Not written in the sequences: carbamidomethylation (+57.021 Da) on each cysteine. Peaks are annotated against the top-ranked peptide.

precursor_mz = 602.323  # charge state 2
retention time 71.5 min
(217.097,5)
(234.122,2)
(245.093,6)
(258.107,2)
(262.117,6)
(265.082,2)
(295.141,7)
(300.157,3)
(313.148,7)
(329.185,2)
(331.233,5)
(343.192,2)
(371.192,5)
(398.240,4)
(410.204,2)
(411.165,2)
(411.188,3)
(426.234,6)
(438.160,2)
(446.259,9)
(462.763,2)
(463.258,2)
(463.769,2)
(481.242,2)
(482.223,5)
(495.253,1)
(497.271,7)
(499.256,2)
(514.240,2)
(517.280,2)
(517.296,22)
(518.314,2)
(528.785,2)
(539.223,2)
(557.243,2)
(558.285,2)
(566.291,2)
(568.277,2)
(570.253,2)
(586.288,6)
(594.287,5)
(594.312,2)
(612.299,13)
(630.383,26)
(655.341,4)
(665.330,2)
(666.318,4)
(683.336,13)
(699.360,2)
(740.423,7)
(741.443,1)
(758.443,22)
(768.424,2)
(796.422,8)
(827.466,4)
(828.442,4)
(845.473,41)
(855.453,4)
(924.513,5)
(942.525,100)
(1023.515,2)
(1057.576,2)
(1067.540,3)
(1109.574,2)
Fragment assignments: y3+ at 331.233; y4+ at 446.259; y5+ at 517.296; y6+ at 630.383; y7+ at 758.443; y8+ at 845.473; y9+ at 942.525; y10++ at 528.785; b2+ at 262.117; y7-H2O+ at 740.423; y8-H2O+ at 827.466; y8-NH3+ at 828.442; y9-H2O+ at 924.513; y9-H2O++ at 462.763; y9-NH3++ at 463.258; b2-NH3+ at 245.093; b5-NH3+ at 557.243; a2+ at 234.122; ADA internal at 258.107; PSQ-H2O internal at 295.141; IAD internal at 300.157; PSQ internal at 313.148; IADA internal at 371.192; PSQI internal at 426.234; PSQIA internal at 497.271; PSQIAD internal at 612.299
Top candidate: FNPSQIADAIK [99%]
Modified residues: none; Formula: C54H86N14O17; Share of listed intensity explained: 74%; Backbone bonds with an ion: 8 of 10; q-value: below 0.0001; Order not fixed by the main ion series: A9-K11

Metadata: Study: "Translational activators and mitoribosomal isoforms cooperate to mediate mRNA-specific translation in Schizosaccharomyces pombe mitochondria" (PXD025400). This one is from Schizosaccharomyces pombe 927. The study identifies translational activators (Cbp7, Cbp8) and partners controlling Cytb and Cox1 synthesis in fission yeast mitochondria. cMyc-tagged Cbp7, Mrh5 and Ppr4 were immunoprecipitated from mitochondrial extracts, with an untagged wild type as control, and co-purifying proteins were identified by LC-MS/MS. The sample: material: mitochondria; extract: anti-cMyc immunoprecipitate. Digestion of the proteins employed trypsin. The measurements were made on timsTOF Pro.